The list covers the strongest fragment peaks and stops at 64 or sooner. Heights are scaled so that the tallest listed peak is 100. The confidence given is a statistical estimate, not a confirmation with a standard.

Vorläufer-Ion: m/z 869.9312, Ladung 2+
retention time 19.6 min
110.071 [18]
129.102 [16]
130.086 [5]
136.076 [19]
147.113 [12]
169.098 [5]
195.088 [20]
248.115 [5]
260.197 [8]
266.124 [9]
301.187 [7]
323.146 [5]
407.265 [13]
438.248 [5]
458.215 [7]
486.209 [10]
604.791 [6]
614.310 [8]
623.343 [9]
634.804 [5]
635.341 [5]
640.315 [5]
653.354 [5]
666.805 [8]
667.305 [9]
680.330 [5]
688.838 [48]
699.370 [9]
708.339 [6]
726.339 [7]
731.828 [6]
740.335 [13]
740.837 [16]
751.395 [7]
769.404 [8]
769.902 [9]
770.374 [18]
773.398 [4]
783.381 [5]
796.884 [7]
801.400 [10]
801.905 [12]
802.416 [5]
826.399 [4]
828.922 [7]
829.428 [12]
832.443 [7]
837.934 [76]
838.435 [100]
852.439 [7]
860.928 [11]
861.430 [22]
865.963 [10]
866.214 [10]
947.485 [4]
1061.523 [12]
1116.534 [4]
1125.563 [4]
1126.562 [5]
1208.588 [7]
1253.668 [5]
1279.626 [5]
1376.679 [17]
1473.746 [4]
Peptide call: HGAGYKNM(ox)LQSEFIK
Confidence in the match: very high
Precursor error: -1.7 ppm
Cleavages seen: 11 of 14
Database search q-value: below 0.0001
Observed mass: 1737.848 Da
Matched peaks:
mz,ion
110.07,H immonium
129.10,y1-H2O+
130.09,y1-NH3+
136.08,Y immonium
147.11,y1+
195.09,b2+
248.12,b3-H2O+
260.20,y2+
266.12,b3+
323.15,b4+
407.27,y3+
458.22,a5+
486.21,b5+
614.31,b6+
623.34,y5+
666.81,b12++
667.31,b12++ iso1
731.83,b13-NH3++
740.34,b13++
740.84,b13++ iso1
751.40,y6+
769.40,y14-CH4SO++
769.90,y14-CH4SO++ iso1
796.88,b14++
801.40,y14++
801.91,y14++ iso1
837.93,p-CH4SO++
838.44,p-CH4SO++ iso1
860.93,p-H2O++
861.43,p-NH3++
1116.53,b10+
1125.56,y9+
1126.56,y9+ iso1
1253.67,y10+
1473.75,y12+
Likely also present: VTYPAFNDGSHIHGPK, 2+, precursor 870.43. Ions: y3+ 301.19, y4+ 438.25, y8+ 832.44, y11+ 1208.59, y12+ 1279.63, y13+ 1376.68

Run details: Origin (species): Akkermansia muciniphila ATCC BAA-835. Recorded for this sample: strain: MucT (ATCC BAA-835); material: cells; medium: basal medium; treatment: vehicle control; time: 21 h. The peptides come from proteins digested with trypsin. Spectra were recorded on Orbitrap Exploris 480 using HCD fragmentation.